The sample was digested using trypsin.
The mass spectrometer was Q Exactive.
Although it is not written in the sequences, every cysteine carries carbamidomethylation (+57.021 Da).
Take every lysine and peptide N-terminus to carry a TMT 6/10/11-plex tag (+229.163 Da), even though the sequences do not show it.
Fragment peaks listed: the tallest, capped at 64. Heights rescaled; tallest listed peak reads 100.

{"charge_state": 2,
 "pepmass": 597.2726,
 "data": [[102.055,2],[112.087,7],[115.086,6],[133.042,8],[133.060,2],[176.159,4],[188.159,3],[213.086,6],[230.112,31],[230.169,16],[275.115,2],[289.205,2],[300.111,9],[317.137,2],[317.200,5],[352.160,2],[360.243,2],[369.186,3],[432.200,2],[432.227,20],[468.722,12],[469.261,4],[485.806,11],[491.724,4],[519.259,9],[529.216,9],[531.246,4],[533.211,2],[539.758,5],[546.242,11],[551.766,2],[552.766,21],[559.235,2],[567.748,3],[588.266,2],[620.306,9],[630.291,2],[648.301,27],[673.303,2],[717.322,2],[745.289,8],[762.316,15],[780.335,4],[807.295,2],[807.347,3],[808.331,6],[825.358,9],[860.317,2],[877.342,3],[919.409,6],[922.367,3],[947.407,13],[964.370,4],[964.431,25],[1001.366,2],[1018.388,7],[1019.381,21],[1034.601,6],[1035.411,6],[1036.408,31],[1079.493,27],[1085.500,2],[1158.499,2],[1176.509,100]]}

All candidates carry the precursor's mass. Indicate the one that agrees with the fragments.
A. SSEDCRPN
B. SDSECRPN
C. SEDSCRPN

B. Count the b and y ions that match: 9 for A, 12 for B and 10 for C.

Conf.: 0.99
Ion assignments: y1+ (133.060), y2+ (230.112), y4+ (546.242), y6+ (762.316), y7+ (877.342), b1+ (317.200), b2+ (432.227), b3+ (519.259), b4+ (648.301), b5+ (808.331), b6+ (964.431), b7++ (531.246), y2-NH3+ (213.086), y3-NH3+ (369.186), y4-NH3+ (529.216), y6-NH3+ (745.289), y7-NH3+ (860.317), b4-H2O+ (630.291), b6-NH3+ (947.407), a1+ (289.205), a4+ (620.306), a5+ (780.335), p-H2O++ (588.266), SECR internal (533.211), imm(E) (102.055), imm(R-NH3) (112.087), imm(C(cam)) (133.042), tag ion (230.169)